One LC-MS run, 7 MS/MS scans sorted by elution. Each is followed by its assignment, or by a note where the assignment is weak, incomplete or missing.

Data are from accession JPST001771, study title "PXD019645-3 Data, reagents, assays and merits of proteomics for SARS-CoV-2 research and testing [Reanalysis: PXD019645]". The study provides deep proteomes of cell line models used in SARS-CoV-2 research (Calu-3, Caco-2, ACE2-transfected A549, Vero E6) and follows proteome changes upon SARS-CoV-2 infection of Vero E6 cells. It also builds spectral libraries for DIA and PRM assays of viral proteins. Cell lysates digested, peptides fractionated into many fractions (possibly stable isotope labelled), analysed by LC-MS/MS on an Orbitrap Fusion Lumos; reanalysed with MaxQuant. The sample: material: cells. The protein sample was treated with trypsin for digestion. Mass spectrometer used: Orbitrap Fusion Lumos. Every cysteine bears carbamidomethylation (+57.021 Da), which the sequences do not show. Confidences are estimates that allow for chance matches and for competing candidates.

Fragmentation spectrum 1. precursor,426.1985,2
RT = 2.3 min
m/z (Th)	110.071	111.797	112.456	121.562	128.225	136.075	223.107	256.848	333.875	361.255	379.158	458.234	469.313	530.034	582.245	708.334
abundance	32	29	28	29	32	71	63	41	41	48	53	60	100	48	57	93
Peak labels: none
Ranked matches: no reliable match

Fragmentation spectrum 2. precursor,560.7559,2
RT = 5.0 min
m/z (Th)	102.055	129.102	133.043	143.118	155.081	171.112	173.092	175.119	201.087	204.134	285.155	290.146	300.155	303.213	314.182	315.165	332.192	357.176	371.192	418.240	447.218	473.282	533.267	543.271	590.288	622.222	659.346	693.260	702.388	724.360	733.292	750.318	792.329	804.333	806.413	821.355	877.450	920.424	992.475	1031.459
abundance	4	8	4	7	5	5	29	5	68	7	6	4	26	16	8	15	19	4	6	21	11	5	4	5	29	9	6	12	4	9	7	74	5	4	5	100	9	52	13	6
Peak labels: none
Ranked matches: no reliable match

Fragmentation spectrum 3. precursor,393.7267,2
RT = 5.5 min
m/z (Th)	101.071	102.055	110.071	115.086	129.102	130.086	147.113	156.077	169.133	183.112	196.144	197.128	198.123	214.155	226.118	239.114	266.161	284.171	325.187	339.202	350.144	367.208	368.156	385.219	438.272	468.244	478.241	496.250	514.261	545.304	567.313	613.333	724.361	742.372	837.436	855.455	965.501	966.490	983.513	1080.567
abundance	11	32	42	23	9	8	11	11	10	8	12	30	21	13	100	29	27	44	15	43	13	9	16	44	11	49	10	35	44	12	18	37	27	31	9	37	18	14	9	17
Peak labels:
545.304,y5
101.071,a1
214.155,a2
385.219,prec-NH3²⁺
102.055,Imm-E
Ranked matches:
* QIAEAVR [15%]
* QIAELGR [10%]
The fragments do not clearly separate these candidates.

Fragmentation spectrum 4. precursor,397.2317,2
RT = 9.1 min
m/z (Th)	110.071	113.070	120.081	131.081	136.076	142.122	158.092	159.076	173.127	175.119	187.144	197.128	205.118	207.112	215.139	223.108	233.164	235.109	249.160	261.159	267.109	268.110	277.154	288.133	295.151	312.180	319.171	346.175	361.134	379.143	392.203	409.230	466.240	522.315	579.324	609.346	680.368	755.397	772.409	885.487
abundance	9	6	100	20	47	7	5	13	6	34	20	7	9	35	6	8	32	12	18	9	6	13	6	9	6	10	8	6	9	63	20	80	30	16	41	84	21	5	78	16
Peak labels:
175.119,y1
319.171,y3
466.240,y4
579.324,y5
680.368,y6
215.139,b2
158.092,y1-NH3
197.128,b2-H2O
187.144,a2
120.081,Imm-F
Ranked matches:
* LTLFSGR [90%]
Looks chimeric with: ASFLYSLPHR/3 at m/z 397.55, with b2 159.076, y2 312.180, y3 409.230, y4 522.315, y5 609.346, y6 772.409, y7 885.487

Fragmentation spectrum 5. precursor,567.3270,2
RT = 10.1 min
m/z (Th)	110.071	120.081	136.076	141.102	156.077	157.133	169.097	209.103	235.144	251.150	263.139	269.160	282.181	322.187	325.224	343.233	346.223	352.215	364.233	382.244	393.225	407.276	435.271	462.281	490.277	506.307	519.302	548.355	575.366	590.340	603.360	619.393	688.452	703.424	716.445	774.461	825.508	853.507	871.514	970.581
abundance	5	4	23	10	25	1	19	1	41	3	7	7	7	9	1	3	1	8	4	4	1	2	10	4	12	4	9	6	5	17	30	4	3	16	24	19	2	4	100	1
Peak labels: none
Ranked matches: unknown

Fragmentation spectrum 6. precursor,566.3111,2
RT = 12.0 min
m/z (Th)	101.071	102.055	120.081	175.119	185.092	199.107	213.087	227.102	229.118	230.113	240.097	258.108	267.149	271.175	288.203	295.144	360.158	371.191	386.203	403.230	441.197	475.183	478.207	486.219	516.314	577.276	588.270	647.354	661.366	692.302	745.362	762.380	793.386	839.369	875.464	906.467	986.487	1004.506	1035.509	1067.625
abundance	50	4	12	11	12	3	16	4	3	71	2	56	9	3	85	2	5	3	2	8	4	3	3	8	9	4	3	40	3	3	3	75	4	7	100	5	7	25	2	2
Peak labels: none
Ranked matches: no confident match

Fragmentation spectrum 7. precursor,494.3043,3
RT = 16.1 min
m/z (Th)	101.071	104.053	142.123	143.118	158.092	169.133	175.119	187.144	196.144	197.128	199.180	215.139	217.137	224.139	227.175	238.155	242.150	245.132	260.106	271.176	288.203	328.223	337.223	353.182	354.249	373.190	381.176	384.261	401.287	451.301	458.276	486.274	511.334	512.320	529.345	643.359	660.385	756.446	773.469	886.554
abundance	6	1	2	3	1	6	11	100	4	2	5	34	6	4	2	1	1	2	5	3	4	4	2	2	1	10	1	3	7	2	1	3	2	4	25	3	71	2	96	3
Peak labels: none
Ranked matches: no reliable match